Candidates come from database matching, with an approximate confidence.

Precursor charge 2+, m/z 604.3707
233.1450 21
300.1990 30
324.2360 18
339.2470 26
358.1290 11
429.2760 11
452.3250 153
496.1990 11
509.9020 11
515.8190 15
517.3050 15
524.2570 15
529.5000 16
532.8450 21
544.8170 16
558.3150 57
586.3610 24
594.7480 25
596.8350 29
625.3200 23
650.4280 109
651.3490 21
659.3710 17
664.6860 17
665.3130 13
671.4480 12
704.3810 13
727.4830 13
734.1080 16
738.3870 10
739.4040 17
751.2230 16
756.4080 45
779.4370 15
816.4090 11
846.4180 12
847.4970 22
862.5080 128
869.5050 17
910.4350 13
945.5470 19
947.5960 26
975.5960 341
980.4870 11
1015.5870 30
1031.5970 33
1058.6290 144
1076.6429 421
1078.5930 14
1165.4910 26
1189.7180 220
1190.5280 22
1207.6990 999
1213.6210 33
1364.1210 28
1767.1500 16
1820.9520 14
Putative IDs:
1. KPLLPTPDLTL 99%
Modifications: none; Mass error: +3.7 ppm; Explained intensity: 44%; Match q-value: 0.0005
Assignments: 324.2360 = internal PLL, 339.2470 = b3+, 452.3250 = b4+, 558.3150 = y5+, 625.3200 = internal PTPDLT, 650.4280 = b6+, 659.3710 = y6+, 756.4080 = y7+, 862.5080 = b8+, 869.5050 = y8+, 947.5960 = a9+, 975.5960 = b9+, 1058.6290 = b10-H2O+, 1076.6429 = b10+

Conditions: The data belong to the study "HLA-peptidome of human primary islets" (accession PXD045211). Derived from Homo sapiens. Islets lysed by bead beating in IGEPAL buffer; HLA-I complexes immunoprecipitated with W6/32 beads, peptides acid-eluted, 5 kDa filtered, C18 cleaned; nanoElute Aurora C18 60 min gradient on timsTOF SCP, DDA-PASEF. The sample: material: pancreatic islets; clinical group: non-diabetic donor; treatment: none (untreated); extract: HLA class I-bound peptides (W6/32 immunoprecipitation). The peptides were not produced by a protease digestion step. Analysis was carried out on timsTOF SCP.